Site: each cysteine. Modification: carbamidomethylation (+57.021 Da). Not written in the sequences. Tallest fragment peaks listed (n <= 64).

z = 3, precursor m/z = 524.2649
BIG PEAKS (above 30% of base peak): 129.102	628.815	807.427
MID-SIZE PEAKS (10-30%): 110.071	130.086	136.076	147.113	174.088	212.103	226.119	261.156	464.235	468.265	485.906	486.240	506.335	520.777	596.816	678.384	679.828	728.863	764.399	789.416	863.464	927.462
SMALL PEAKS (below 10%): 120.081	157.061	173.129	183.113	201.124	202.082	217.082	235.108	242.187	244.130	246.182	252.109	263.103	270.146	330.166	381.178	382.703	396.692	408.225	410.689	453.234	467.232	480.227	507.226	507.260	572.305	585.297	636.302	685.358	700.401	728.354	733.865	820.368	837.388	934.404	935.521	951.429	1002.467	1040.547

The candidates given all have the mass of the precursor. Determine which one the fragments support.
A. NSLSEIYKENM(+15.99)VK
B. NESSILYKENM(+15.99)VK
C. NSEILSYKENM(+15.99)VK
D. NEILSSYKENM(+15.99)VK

Option A. The counts of b and y ions that match are 14 for A, 12 for B, 12 for C and 10 for D.

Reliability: 99%
Ions assigned: {"y1": 147.113, "y2": 246.182, "y4": 507.260, "y5": 636.302, "y6": 764.399, "y6++": 382.703, "y7": 927.462, "y7++": 464.235, "y8": 1040.547, "y8++": 520.777, "y9++": 585.297, "y10++": 628.815, "y11++": 685.358, "b2": 202.082, "y1-H2O": 129.102, "y1-NH3": 130.086, "y5-CH4SO": 572.305, "y6-CH4SO": 700.401, "y7-CH4SO": 863.464, "y10-CH4SO++": 596.816, "a2": 174.088, "int(LSE)": 330.166, "Y immonium": 136.076}